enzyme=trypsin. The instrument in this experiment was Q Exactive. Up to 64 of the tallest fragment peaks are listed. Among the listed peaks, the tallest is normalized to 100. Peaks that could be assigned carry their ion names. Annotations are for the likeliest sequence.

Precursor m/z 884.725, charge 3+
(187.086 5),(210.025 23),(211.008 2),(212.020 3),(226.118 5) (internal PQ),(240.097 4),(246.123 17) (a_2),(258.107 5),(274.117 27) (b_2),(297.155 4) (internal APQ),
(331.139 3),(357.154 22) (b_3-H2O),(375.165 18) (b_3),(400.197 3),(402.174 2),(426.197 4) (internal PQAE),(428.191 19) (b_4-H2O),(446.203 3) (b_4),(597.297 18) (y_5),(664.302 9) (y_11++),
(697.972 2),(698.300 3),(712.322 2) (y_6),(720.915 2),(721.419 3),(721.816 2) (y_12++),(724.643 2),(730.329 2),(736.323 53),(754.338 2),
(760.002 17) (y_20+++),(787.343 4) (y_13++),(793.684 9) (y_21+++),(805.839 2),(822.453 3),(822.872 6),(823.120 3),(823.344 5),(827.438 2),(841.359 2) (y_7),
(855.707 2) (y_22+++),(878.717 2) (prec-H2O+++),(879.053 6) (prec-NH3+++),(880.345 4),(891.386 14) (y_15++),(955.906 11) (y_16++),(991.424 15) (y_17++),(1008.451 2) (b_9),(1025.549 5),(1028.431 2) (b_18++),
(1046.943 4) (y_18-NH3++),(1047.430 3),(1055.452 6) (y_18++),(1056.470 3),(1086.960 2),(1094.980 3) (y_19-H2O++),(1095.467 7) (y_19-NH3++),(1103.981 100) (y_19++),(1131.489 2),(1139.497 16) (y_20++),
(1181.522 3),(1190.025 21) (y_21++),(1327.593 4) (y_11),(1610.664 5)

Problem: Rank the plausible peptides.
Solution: SWTAPQAEHAMDC[Carbamidomethyl]VRAEDAYTSR (99%)